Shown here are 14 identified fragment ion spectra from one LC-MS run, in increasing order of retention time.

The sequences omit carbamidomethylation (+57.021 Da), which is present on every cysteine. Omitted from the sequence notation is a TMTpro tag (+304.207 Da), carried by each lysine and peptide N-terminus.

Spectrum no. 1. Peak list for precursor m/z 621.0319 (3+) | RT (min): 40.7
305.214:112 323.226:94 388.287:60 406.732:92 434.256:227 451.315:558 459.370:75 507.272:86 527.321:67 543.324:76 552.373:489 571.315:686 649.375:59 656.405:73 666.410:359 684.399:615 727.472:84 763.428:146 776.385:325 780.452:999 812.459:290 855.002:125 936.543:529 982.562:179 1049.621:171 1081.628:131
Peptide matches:
1. EHLQLGVNNTK, probability 99%
Modifications: only the fixed ones
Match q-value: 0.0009
Residues whose order the peaks leave open: N9-T10
What each peak is:
451.315 → y1 +K
666.410 → y3 +NT
780.452 → y4 +N
936.543 → y6 +GV
1049.621 → y7 +L
434.256 → b1 +E
571.315 → b2 +H
684.399 → b3 +L
812.459 → b4 +Q
406.732 → b4++
982.562 → b6 +LG
1081.628 → b7 +V
763.428 → y4-NH3
543.324 → a2
656.405 → a3
305.214 → tag ion

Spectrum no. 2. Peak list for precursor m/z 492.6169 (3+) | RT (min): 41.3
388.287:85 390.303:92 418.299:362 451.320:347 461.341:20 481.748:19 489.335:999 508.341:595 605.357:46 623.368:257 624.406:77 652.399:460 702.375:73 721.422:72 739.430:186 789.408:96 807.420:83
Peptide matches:
1. IAYSNDGK, probability 99%
Modifications: only the fixed ones
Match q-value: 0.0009
Residues whose order the peaks leave open: none
What each peak is:
451.320 → y1 +K
508.341 → y2 +G
623.368 → y3 +D
418.299 → b1 +I
489.335 → b2 +A
652.399 → b3 +Y
739.430 → b4 +S
605.357 → y3-H2O
807.420 → y5-NH3
721.422 → b4-H2O
390.303 → a1
461.341 → a2
624.406 → a3

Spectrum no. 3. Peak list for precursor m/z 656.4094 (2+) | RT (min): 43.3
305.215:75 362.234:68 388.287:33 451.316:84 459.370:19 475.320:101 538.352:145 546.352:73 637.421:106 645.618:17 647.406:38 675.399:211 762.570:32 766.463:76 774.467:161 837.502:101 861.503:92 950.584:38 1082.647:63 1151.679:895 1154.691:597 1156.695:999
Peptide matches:
1. GLAEVSK, probability 99%
Modifications: only the fixed ones
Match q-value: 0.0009
Residues whose order the peaks leave open: none
What each peak is:
451.316 → y1 +K
538.352 → y2 +S
637.421 → y3 +V
766.463 → y4 +E
837.502 → y5 +A
950.584 → y6 +L
362.234 → b1 +G
475.320 → b2 +L
546.352 → b3 +A
675.399 → b4 +E
774.467 → b5 +V
861.503 → b6 +S
647.406 → precursor-H2O++
305.215 → tag ion

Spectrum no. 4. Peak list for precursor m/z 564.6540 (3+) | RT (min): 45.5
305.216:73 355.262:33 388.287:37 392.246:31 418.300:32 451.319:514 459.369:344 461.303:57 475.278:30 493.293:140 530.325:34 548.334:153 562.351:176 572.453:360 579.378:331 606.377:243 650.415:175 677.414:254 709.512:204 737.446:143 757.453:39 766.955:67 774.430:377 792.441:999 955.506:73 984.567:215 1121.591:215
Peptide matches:
1. STLADYSAQK, probability 99%
Modifications: only the fixed ones
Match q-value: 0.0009
Residues whose order the peaks leave open: none
What each peak is:
451.319 → y1 +K
579.378 → y2 +Q
650.415 → y3 +A
737.446 → y4 +S
392.246 → b1 +S
493.293 → b2 +T
606.377 → b3 +L
677.414 → b4 +A
792.441 → b5 +D
955.506 → b6 +Y
562.351 → y2-NH3
475.278 → b2-H2O
774.430 → b5-H2O
305.216 → tag ion

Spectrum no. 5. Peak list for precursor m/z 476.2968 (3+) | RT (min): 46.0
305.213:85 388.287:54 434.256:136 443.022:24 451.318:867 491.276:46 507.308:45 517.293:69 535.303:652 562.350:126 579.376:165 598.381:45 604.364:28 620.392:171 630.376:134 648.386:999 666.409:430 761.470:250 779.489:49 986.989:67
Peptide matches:
1. ETILSQK, probability 85%
2. ETLISQK, probability 15%
The sequence fits with Ile and with Leu.
Modifications: only the fixed ones
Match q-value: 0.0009
Residues whose order the peaks leave open: none
What each peak is (first sequence):
451.318 → y1 +K
579.376 → y2 +Q
666.409 → y3 +S
779.489 → y4 +L
434.256 → b1 +E
535.303 → b2 +T
648.386 → b3 +I
761.470 → b4 +L
562.350 → y2-NH3
517.293 → b2-H2O
630.376 → b3-H2O
507.308 → a2
620.392 → a3
305.213 → tag ion

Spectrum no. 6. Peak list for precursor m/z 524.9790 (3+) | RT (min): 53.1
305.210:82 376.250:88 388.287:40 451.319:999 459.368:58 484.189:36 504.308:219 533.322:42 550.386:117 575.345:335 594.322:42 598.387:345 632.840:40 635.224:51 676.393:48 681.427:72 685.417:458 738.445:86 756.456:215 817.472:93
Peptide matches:
1. AQAELASFK, probability 99%
Modifications: only the fixed ones
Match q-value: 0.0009
Residues whose order the peaks leave open: E4-L5
What each peak is:
451.319 → y1 +K
598.387 → y2 +F
685.417 → y3 +S
756.456 → y4 +A
376.250 → b1 +A
504.308 → b2 +Q
575.345 → b3 +A
817.472 → b5 +EL
738.445 → y4-H2O

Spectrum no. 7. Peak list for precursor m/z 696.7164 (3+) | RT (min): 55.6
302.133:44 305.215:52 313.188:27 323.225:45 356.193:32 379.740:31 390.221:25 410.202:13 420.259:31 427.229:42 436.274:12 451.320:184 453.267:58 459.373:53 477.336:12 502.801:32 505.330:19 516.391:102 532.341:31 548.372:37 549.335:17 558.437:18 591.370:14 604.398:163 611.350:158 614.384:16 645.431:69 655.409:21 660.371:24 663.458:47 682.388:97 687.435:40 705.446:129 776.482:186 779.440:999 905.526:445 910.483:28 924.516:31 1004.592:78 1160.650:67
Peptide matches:
1. SIVTAEVSSMPACK, probability 99%
Modifications: only the fixed ones
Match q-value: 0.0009
Residues whose order the peaks leave open: S1-I2
What each peak is:
451.320 → y1 +K
611.350 → y2 +C
682.388 → y3 +A
779.440 → y4 +P
390.221 → y4++
910.483 → y5 +M
505.330 → b2 +SI
604.398 → b3 +V
705.446 → b4 +T
776.482 → b5 +A
905.526 → b6 +E
1004.592 → b7 +V
687.435 → b4-H2O
1160.650 → b9-H2O
477.336 → a2
302.133 → int. TAE
305.215 → tag ion

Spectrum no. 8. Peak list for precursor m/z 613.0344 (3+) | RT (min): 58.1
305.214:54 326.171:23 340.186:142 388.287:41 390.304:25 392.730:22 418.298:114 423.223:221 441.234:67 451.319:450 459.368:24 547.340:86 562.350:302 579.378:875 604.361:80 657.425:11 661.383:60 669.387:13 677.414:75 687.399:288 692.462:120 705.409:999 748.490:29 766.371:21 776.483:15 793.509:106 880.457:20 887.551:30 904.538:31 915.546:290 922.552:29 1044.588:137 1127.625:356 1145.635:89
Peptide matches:
1. IEGTPLETIQK, probability 99%
Modifications: only the fixed ones
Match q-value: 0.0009
Residues whose order the peaks leave open: P5-L6
What each peak is:
451.319 → y1 +K
579.378 → y2 +Q
692.462 → y3 +I
793.509 → y4 +T
922.552 → y5 +E
418.298 → b1 +I
547.340 → b2 +E
604.361 → b3 +G
705.409 → b4 +T
915.546 → b6 +PL
1044.588 → b7 +E
1145.635 → b8 +T
562.350 → y2-NH3
776.483 → y4-NH3
904.538 → y5-H2O
687.399 → b4-H2O
1127.625 → b8-H2O
390.304 → a1
677.414 → a4
887.551 → a6
340.186 → int. PLE
441.234 → int. TPLE
305.214 → tag ion

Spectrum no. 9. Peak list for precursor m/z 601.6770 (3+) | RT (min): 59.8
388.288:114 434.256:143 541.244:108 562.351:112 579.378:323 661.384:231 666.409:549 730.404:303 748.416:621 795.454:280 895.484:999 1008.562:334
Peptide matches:
1. ELNSFLESQK, probability 99%
Modifications: only the fixed ones
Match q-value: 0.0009
Residues whose order the peaks leave open: L2-N3, Q9-K10
What each peak is:
579.378 → y2 +QK
666.409 → y3 +S
795.454 → y4 +E
434.256 → b1 +E
661.384 → b3 +LN
748.416 → b4 +S
895.484 → b5 +F
1008.562 → b6 +L
562.351 → y2-NH3
730.404 → b4-H2O

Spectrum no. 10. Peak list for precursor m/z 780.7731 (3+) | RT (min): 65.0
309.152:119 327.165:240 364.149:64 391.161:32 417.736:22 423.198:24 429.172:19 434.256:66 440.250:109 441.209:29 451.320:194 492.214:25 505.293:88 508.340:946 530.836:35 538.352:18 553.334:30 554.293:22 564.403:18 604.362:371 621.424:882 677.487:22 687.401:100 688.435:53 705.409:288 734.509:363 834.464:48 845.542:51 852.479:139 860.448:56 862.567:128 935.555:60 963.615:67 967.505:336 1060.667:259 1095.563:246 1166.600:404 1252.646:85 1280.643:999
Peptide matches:
1. EAVTFDQANPTQILGK, probability 99%
Modifications: only the fixed ones
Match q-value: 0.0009
Residues whose order the peaks leave open: none
What each peak is:
451.320 → y1 +K
508.340 → y2 +G
621.424 → y3 +L
734.509 → y4 +I
862.567 → y5 +Q
963.615 → y6 +T
1060.667 → y7 +P
530.836 → y7++
687.401 → y10++ +QAN
434.256 → b1 +E
505.293 → b2 +A
604.362 → b3 +V
705.409 → b4 +T
852.479 → b5 +F
967.505 → b6 +D
1095.563 → b7 +Q
1166.600 → b8 +A
1280.643 → b9 +N
845.542 → y5-NH3
834.464 → b5-H2O
1252.646 → a9
327.165 → int. PTQ
364.149 → int. TFD
391.161 → int. FDQ
429.172 → int. DQAN
440.250 → int. PTQI
441.209 → int. NPTQ
553.334 → int. PTQIL

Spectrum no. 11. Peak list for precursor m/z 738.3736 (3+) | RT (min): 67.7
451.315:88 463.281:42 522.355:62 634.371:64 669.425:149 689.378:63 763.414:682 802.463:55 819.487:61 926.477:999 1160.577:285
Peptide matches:
1. ISEEYFSQTDEEK, probability 90%
Modifications: only the fixed ones
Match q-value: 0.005
Residues whose order the peaks leave open: I1-E3, F6-S7, Q8-E12
What each peak is:
451.315 → y1 +K
634.371 → b3 +ISE
763.414 → b4 +E
926.477 → b5 +Y
1160.577 → b7 +FS

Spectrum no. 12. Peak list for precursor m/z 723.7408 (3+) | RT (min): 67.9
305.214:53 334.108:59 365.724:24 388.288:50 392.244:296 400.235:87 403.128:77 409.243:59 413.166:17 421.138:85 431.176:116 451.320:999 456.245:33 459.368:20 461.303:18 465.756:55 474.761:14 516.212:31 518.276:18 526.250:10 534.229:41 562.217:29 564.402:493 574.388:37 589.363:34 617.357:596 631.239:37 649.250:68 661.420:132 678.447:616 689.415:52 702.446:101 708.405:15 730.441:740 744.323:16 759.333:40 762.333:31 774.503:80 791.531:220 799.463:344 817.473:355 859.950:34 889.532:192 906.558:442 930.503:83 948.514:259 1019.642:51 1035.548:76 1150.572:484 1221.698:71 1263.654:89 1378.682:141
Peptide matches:
1. SPQISMSDIDLNLK, probability 99%
Modifications: only the fixed ones
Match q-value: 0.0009
Residues whose order the peaks leave open: P2-Q3
What each peak is:
451.320 → y1 +K
564.402 → y2 +L
678.447 → y3 +N
791.531 → y4 +L
906.558 → y5 +D
1019.642 → y6 +I
1221.698 → y8 +SD
392.244 → b1 +S
617.357 → b3 +PQ
730.441 → b4 +I
817.473 → b5 +S
948.514 → b6 +M
1035.548 → b7 +S
1150.572 → b8 +D
1263.654 → b9 +I
1378.682 → b10 +D
661.420 → y3-NH3
774.503 → y4-NH3
889.532 → y5-NH3
799.463 → b5-H2O
930.503 → b6-H2O
461.303 → a2
589.363 → a3
702.446 → a4
334.108 → int. MSD
421.138 → int. SMSD
431.176 → int. SDID
456.245 → int. IDLN
305.214 → tag ion

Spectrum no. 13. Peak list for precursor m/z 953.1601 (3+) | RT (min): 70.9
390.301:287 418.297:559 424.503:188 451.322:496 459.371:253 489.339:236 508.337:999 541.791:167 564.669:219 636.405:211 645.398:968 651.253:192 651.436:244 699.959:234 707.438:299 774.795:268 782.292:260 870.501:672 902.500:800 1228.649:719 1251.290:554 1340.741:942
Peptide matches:
1. LAFAYLEDLHSEFDEQHGK, probability 99%
Modifications: only the fixed ones
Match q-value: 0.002
Residues whose order the peaks leave open: L6-L9, H10-D14, E15-Q16
What each peak is:
451.322 → y1 +K
508.337 → y2 +G
645.398 → y3 +H
902.500 → y5 +EQ
418.297 → b1 +L
489.339 → b2 +A
636.405 → b3 +F
707.438 → b4 +A
870.501 → b5 +Y
1340.741 → b9
390.301 → a1

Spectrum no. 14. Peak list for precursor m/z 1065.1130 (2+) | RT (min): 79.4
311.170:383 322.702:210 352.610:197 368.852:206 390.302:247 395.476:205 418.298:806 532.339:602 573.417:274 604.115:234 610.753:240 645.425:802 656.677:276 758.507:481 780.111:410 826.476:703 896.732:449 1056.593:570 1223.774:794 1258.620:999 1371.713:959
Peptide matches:
1. INIILSETDRDPLQVV, probability 90%
Modifications: only the fixed ones
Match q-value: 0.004
Residues whose order the peaks leave open: S6-D9, R10-V16
What each peak is:
826.476 → y7
1258.620 → y11
1371.713 → y12 +L
418.298 → b1 +I
532.339 → b2 +N
645.425 → b3 +I
758.507 → b4 +I
390.302 → a1
1056.593 → precursor-NH3++

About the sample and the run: Taxonomy: Homo sapiens. Conditions of this sample: run type: fraction series; extract: whole proteome (no phospho-enrichment); tmt channels: vehicle (DMSO) or ALK inhibitor (AL1), monoculture or coculture with fibroblasts, 4 replicates each; fraction: 16. The digestion used trypsin. Instrument | Q Exactive.